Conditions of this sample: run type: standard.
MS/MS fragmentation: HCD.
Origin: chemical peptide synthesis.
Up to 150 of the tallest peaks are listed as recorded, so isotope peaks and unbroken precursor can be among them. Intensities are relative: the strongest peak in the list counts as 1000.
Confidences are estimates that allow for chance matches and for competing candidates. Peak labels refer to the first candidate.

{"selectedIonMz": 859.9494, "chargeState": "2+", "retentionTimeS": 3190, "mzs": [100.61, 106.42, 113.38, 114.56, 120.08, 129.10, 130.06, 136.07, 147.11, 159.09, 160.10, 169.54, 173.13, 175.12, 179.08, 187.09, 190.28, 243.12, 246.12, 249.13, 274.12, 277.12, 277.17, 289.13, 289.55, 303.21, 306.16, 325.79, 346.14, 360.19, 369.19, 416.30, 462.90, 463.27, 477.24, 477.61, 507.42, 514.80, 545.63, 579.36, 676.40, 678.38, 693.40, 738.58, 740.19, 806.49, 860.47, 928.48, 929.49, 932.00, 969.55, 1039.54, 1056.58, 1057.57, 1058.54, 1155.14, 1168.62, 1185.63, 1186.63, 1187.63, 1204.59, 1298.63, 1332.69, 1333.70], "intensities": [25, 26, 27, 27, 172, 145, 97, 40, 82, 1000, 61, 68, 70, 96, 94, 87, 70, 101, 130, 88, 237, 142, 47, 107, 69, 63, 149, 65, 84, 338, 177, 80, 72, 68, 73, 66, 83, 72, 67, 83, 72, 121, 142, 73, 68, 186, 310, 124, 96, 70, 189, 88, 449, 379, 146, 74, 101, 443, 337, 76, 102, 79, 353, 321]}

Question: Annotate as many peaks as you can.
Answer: 147.11 = y1 | 303.21 = y2 | 416.30 = y3 | 579.36 = y4 | 693.40 = y5 | 806.49 = y6 | 969.55 = y7 | 1056.58 = y8 | 1185.63 = y9 | 1332.69 = y10 | 129.10 = y1-18 | 1039.54 = y8-17 | 369.19 = b3-18 | 173.13 = a2 | 246.12 = int SW-28 | 249.13 = int FE-28 | 274.12 = int SW | 277.12 = int FE | 120.08 = imm F | 136.07 = imm Y | 159.09 = imm W | 160.10 = imm W isotope | 1186.63 = y9 isotope | 1187.63 = y9 2nd isotope | 1333.70 = y10 isotope

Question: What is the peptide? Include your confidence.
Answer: ISWFESYLNYLRK
Certainty: 99%

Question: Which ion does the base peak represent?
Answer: The ion at m/z 159.09 is imm W, corresponding to the immonium ion of tryptophan.

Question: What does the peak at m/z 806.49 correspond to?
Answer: The signal at m/z 806.49 is annotated y6: the last 6 residues (LNYLRK), charge 1+.